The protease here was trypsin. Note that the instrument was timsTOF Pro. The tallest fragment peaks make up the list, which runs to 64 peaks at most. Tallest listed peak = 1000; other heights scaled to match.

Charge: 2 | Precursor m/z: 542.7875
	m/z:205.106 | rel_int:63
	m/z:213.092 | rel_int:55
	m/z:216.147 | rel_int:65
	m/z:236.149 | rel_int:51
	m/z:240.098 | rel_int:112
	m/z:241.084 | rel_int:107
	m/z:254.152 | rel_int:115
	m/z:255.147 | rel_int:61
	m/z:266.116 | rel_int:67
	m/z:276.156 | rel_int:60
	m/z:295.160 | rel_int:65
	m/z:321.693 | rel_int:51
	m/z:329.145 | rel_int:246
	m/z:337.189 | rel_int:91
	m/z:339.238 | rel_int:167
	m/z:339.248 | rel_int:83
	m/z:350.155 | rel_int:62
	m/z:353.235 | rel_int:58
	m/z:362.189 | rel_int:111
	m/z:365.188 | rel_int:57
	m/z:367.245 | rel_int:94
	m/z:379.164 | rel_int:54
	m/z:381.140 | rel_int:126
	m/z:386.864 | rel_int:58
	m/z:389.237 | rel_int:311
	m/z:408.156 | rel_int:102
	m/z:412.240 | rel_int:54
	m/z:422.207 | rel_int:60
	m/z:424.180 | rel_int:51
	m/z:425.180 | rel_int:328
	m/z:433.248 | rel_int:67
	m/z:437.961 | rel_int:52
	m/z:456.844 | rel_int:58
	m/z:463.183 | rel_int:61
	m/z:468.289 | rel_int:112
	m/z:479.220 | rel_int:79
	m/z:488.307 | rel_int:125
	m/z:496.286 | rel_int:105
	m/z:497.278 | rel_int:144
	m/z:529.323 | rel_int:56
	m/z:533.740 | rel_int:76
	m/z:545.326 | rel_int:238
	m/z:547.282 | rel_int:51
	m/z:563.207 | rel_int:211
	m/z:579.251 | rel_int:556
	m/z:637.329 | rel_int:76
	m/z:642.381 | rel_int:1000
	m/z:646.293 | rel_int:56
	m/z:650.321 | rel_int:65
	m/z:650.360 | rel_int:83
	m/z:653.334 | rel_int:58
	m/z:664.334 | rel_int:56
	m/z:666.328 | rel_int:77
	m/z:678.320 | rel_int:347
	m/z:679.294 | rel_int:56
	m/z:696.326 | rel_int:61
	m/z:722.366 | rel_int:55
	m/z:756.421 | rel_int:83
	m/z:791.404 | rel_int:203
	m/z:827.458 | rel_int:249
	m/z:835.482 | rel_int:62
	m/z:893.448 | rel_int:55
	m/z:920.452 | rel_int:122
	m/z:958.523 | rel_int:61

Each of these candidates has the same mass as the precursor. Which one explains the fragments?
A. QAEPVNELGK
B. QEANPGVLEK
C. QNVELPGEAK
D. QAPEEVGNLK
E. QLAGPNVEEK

Option B: QEANPGVLEK. Matched ions (b and y): 2 for A, 10 for B, 0 for C, 0 for D and 2 for E.

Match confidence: 99%
Peaks accounted for:
- 240.098: b2-H2O+
- 276.156: y2+
- 321.693: y6++
- 329.145: b3+
- 389.237: y3+
- 425.180: b4-H2O+
- 488.307: y4+
- 545.326: y5+
- 579.251: b6-H2O+
- 642.381: y6+
- 678.320: b7-H2O+
- 679.294: b7-NH3+
- 696.326: b7+
- 756.421: y7+
- 791.404: b8-H2O+
- 827.458: y8+